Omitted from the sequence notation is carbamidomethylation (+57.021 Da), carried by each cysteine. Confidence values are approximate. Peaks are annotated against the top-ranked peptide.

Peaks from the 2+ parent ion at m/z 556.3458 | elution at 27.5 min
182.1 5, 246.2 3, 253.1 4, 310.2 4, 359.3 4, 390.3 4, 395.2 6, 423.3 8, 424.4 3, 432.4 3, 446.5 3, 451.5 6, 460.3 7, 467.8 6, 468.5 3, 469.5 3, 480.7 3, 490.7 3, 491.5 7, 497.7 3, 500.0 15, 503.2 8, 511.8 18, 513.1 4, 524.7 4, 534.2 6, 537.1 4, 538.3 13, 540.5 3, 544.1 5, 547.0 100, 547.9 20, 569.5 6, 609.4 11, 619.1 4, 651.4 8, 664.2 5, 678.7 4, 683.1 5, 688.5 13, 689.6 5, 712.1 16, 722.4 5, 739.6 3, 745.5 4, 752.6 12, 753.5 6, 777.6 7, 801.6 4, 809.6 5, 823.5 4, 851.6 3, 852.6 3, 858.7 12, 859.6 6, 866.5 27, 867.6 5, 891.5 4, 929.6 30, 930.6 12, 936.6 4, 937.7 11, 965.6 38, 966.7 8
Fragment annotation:
- y2, 246.2
- y4, 390.3
- y5, 503.2
- y7, 745.5
- y9²⁺, 500.0
- b5, 609.4
- b6, 722.4
- b7, 809.6
- b8, 866.5
- b9, 965.6
- parent-H2O²⁺, 547.0
- b8 isotope, 867.6
- b9 isotope, 966.7
Putative peptide: IPRIELSGVK (firm)
Modified residues: none; Chemical formula: C50H90N14O14; Calculated mass: 1110.6761 Da; Error: +0.9 ppm; Intensity explained: 40%; Bonds covered: 7 of 9; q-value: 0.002; Observed mass: 1110.677 Da

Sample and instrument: Sample from Bacillus subtilis subsp. subtilis str. 168. Sample details: strain: 168 trp+; material: cells (intracellular proteins); extract: Lys-C digest; method: LTQ Orbitrap Elite, CID. The spectra were recorded with CID fragmentation. Fragment tolerance: 0.5 m/z.